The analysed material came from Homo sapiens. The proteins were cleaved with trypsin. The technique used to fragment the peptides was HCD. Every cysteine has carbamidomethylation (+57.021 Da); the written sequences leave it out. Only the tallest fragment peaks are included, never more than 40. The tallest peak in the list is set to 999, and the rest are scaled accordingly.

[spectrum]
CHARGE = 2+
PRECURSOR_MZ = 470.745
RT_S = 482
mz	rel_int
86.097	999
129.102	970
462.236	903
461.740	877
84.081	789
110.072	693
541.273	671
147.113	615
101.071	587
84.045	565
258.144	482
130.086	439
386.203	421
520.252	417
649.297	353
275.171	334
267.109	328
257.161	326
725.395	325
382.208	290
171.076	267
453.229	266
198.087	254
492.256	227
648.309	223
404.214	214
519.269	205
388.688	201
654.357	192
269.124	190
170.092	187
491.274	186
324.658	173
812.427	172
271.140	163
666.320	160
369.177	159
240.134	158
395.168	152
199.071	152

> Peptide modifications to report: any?
No reportable modification.

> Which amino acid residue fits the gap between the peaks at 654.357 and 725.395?
The two peaks differ by 71.038; this matches alanine (A), residue mass 71.037.

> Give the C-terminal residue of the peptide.
Lysine [K].

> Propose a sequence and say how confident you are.
  QSALHEQK [99%]

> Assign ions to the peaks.
84.045 (immonium E-18), 84.081 (immonium K-17), 86.097 (immonium L/I), 101.071 (a1), 110.072 (immonium H), 129.102 (y1-18), 130.086 (y1-17), 147.113 (y1), 198.087 (b2-18), 199.071 (b2-17), 257.161 (y2-18), 258.144 (y2-17), 267.109 (internal HE), 269.124 (b3-18), 271.140 (y4^2+), 275.171 (y2), 324.658 (b6-18^2+), 382.208 (b4-18), 386.203 (y3-18), 388.688 (b7-18^2+), 395.168 (internal HEQ), 404.214 (y3), 461.740 (parent-18^2+), 462.236 (parent-17^2+), 519.269 (b5-18), 520.252 (b5-17), 541.273 (y4), 648.309 (b6-18), 649.297 (b6-17), 654.357 (y5), 666.320 (b6), 725.395 (y6), 812.427 (y7)

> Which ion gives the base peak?
The peak at m/z 86.097 belongs to immonium L/I, i.e. the immonium ion of leucine or isoleucine.

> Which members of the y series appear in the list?
y1, y2, y3, y4, y5, y6 and y7.

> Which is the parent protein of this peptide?
CUGBP Elav-like family member 3 (CELF3, Q5SZQ8), residues 65 to 72; it is shared, with other genes numbering 2.